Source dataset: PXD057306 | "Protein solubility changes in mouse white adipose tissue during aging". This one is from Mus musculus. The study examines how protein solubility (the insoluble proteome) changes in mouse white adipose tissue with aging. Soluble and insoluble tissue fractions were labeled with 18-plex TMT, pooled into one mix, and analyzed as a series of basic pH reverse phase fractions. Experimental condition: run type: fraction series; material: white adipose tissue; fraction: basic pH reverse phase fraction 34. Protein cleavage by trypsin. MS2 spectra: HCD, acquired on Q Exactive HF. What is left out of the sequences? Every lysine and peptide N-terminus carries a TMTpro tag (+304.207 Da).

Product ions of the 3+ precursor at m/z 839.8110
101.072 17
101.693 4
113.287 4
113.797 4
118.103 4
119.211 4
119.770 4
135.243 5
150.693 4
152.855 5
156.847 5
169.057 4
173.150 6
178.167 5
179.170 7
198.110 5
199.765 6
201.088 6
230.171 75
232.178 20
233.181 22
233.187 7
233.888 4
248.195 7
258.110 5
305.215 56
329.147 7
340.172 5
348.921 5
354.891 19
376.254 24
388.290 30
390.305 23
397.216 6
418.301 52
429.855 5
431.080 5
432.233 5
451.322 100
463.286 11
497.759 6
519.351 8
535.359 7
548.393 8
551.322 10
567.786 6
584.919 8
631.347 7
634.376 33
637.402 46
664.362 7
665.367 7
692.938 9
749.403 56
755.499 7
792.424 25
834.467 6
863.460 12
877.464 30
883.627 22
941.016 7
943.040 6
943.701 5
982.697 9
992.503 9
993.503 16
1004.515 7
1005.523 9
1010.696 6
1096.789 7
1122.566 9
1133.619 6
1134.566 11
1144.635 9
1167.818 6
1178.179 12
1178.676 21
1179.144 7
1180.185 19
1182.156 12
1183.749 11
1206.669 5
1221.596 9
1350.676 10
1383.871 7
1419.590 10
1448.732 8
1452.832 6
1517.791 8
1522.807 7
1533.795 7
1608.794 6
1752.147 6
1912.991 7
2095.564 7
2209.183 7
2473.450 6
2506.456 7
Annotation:
451.322: y1
749.403: b4
305.215: intact tag
418.301: b1
637.402: y2
634.376: b3
877.464: b5
390.305: a1
101.072: Imm-Q
1183.749: y4
1134.566: b7
1005.523: b6
1221.596: b8
519.351: b2
1448.732: b10
535.359: y3++
941.016: b11++
1383.871: y6
Possible identities:
#1 ITDDQQESLNKWK 99%
PTMs: only the fixed ones
Chemical formula: C93[13C]21H184N22[15N]6O34
Precursor mass error: +2.2 ppm
Intensity explained: 39%
Bonds covered: 12 of 12
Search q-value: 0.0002
Organism: Mus musculus